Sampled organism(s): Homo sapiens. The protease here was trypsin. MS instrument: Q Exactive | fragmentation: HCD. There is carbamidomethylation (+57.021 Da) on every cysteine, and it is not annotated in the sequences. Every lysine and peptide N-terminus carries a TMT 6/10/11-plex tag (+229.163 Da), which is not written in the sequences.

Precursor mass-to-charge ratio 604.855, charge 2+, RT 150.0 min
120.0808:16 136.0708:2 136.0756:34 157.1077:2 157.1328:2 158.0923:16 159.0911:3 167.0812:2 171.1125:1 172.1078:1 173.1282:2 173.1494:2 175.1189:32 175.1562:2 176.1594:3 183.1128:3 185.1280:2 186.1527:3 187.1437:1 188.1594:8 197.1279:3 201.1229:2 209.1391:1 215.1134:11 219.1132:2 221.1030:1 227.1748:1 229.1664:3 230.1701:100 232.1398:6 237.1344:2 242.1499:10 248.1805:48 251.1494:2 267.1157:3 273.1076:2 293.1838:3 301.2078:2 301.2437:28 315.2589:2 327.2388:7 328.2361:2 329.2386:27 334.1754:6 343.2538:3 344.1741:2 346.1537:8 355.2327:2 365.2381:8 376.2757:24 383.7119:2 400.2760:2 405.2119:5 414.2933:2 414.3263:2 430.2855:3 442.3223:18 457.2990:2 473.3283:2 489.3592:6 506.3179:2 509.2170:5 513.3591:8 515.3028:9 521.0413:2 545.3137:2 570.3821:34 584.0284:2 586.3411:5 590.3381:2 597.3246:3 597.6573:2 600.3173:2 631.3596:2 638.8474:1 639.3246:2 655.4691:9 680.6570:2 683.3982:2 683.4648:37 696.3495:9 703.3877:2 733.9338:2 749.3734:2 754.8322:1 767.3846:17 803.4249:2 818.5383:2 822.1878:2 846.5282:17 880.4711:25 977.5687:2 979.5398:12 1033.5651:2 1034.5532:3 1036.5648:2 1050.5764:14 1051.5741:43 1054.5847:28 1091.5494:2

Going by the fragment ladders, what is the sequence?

Given a precursor m/z of 604.855 and a charge of 2+, the neutral mass equals 1207.695 Da.

y series read C-terminus first; origin at water plus a proton (19.018):
y1 175.1189: +156.1011 = R
y2 232.1398: +57.0209 = G
y 639.3246: +407.1848 = an unassigned stretch
y 696.3495: +57.0249 = G
y 767.3846: +71.0351 = A
y 880.4711: +113.0865 = L/I
Step from the final y ion to the whole peptide (MH+): 328.23 = V with the terminal +229.16

b series, N-terminal end first, starting from the mass of a proton (1.007):
b1 329.2386: +328.2313 = V with the terminal +229.16
b2 442.3223: +113.0837 = L/I
b3 513.3591: +71.0368 = A
b4 570.3821: +57.0230 = G
b5 683.4648: +113.0827 = L/I
b6 846.5282: +163.0634 = Y
b7 977.5687: +131.0405 = M
Taking water and the last b ion from MH+ leaves 213.12 = a gap that may be G + R, or N + V (this step gives no order)

For the matched peptide, VLAGLYMGR, the calculated mass is 1207.695 Da. The ladders do not distinguish L from I.

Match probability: 99%
Assignments: 175.12 [y1] | 232.14 [y2] | 639.32 [y5] | 696.35 [y6] | 767.38 [y7] | 880.47 [y8] | 329.24 [b1] | 442.32 [b2] | 513.36 [b3] | 570.38 [b4] | 683.46 [b5] | 846.53 [b6] | 977.57 [b7] | 157.11 [y1-H2O] | 158.09 [y1-NH3] | 215.11 [y2-NH3] | 346.15 [y3-NH3] | 509.22 [y4-NH3] | 301.24 [a1] | 414.33 [a2] | 655.47 [a5] | 818.54 [a6] | 157.13 [internal LA-CO] | 171.11 [internal GL] | 185.13 [internal LA] | 242.15 [internal LAG] | 334.18 [internal GLY] | 355.23 [internal LAGL] | 405.21 [internal AGLY] | 136.08 [immonium Y] | 230.17 [tag ion]